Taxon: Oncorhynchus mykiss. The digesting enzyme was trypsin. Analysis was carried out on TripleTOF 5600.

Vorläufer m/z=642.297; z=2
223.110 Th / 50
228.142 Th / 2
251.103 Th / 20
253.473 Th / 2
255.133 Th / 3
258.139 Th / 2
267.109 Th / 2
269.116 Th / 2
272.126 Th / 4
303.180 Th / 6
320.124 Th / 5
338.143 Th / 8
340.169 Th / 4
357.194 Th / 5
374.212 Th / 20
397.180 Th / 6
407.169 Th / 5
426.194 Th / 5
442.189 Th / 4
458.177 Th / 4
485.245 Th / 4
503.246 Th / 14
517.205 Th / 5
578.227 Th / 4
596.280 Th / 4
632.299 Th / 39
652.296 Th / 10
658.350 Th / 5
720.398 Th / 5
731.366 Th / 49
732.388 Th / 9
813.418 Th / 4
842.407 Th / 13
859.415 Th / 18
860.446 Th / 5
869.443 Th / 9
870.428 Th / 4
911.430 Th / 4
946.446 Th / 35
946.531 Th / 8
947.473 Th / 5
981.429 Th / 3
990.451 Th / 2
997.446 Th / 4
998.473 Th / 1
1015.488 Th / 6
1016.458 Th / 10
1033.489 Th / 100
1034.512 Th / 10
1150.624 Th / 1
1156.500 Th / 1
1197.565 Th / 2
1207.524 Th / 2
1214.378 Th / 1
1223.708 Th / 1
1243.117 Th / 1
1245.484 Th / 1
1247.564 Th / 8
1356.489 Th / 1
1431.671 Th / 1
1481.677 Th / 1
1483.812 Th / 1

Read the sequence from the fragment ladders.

The precursor ion (m/z 642.297, charge 2+) has a neutral mass of 1282.579 Da.

With water plus a proton (19.018) as the starting point, the y ladder from the C-terminus reads:
y2 303.180: +284.162 = tentatively Q + R, order unknown
y3 374.212: +71.032 = A
y5 632.299: +258.087 = possibly E + E
y6 731.366: +99.067 = V
y7 859.415: +128.049 = Q
y8 946.446: +87.031 = S
y9 1033.489: +87.043 = S
Final y -> MH+: 250.10 = tentatively S + Y, order unknown

Series: b; read from: N-terminus; start: a proton (1.007):
b2 251.103: +250.096 = tentatively S + Y, order unknown
b? 652.296: +401.193 = a gap (residues unknown)
b? 981.429: +329.133 = a gap (residues unknown)
Mass difference, last b ion to MH+ minus H2O: 284.15 = tentatively F + H, or Q + R, order unknown

These steps get as far as <250.096>SSQV<258.087>A<284.162>, leaving the gaps open.

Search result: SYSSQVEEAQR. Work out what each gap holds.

SY accounts for the 250.096 gap (calc. 250.095).
EE accounts for the 258.087 gap (calc. 258.085).
QR accounts for the 284.162 gap (calc. 284.160).
Peptide mass: 1282.579 Da (calculated).

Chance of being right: 99%
Annotated peaks:
* 303.180 = y2
* 374.212 = y3
* 632.299 = y5
* 731.366 = y6
* 859.415 = y7
* 946.446 = y8
* 1033.489 = y9
* 251.103 = b2
* 652.296 = b6
* 981.429 = b9
* 357.194 = y3-NH3
* 485.245 = y4-H2O
* 842.407 = y7-NH3
* 1015.488 = y9-H2O
* 1016.458 = y9-NH3
* 320.124 = b3-H2O
* 223.110 = a2